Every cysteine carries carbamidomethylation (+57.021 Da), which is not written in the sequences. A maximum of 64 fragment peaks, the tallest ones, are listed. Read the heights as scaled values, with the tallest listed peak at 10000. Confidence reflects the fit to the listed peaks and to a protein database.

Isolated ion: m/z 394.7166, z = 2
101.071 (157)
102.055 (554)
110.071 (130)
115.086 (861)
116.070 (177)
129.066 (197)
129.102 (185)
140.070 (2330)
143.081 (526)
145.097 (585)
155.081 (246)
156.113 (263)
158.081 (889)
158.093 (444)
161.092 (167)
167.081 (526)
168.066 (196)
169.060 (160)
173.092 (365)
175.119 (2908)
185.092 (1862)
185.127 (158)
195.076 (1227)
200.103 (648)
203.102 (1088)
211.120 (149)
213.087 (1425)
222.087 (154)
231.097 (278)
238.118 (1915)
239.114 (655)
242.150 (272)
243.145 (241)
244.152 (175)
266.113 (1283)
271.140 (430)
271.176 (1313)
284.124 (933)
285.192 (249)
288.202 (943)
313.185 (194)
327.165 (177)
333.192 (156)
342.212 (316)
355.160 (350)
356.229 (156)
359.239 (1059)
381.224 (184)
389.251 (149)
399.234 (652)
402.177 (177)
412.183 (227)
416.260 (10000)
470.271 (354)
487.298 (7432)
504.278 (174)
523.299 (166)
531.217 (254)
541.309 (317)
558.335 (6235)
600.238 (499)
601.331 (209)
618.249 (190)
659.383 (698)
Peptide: ETAAGALR
Probability: 0.99
Modifications: none | Calculated mass: 787.4188 Da | Precursor error: -0.2 ppm | Neutral mass: 787.419 Da | Residues whose order the peaks leave open: none
Matched peaks: 101.071 internal AG-CO, 102.055 a(1), 115.086 internal AA-CO, 129.066 internal AG, 143.081 internal AA, 145.097 internal TA-CO, 155.081 internal TA-H2O, 158.093 y(1)-NH3, 173.092 internal TA, 175.119 y(1), 185.127 internal AL, 200.103 internal AAG, 203.102 a(2), 213.087 b(2)-H2O, 231.097 b(2), 242.150 internal GAL, 244.152 y(5)^2, 271.140 internal AAGA, 271.176 y(2)-NH3, 284.124 b(3)-H2O, 288.202 y(2), 313.185 internal AGAL, 342.212 y(3)-NH3, 355.160 b(4)-H2O, 359.239 y(3), 399.234 y(4)-NH3, 412.183 b(5)-H2O, 416.260 y(4), 470.271 y(5)-NH3, 487.298 y(5), 541.309 y(6)-NH3, 558.335 y(6), 659.383 y(7)

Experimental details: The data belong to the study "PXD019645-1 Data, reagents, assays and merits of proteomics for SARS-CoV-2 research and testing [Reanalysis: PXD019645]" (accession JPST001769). The protein sample was treated with trypsin for digestion. The instrument in this experiment was Orbitrap Fusion Lumos.